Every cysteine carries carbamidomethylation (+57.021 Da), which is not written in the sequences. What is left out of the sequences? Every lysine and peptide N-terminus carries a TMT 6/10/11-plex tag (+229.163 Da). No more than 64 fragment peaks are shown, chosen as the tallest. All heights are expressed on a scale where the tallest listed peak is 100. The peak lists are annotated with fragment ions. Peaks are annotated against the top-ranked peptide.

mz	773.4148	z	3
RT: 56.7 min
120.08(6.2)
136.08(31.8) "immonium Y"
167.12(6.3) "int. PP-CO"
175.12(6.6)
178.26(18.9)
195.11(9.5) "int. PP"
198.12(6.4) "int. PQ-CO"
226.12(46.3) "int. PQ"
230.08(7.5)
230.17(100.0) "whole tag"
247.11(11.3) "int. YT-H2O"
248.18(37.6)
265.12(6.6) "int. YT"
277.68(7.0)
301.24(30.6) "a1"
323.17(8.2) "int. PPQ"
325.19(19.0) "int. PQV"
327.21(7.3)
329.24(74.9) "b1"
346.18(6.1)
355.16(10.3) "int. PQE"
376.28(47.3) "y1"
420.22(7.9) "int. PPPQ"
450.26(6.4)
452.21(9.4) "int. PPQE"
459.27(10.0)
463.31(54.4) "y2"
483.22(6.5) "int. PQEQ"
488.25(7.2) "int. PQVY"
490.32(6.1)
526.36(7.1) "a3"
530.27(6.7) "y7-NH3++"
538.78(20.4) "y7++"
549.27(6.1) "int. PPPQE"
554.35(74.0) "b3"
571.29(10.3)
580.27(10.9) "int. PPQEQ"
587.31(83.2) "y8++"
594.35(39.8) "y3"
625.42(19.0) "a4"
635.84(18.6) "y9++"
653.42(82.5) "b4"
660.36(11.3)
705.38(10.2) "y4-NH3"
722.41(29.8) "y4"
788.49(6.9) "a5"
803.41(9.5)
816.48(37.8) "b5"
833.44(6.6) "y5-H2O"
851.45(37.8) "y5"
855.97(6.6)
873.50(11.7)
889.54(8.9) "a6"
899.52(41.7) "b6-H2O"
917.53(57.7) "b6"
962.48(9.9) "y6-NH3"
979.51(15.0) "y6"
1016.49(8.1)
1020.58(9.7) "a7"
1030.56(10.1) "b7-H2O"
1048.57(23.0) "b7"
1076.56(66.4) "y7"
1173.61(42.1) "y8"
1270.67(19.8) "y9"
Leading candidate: VPQVYTMPPPQEQMSK [99%]
Modified residues: only the fixed ones; Molecular formula: C98[13C]8H170N22[15N]2O29S2; Calculated mass: 2317.2216 Da; Error: +0.4 ppm; From protein: Ig lambda chain V-I region BL2-like protein (H671_5g13905, A0A061I3C3); Residues: 270-285; Neutral mass: 2317.223 Da; Stretches of unproven order: P2-Q3

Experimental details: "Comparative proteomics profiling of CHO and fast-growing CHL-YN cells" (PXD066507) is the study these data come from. Species of origin: Cricetulus griseus. Sample details: tmt channels: CHO-K1-IgG cells, CHL-YN-IgG cells, lung tissue (triplicates); fraction: 12. Proteolytic enzyme: trypsin. The spectra come from Orbitrap Fusion Lumos, and fragmentation was by HCD.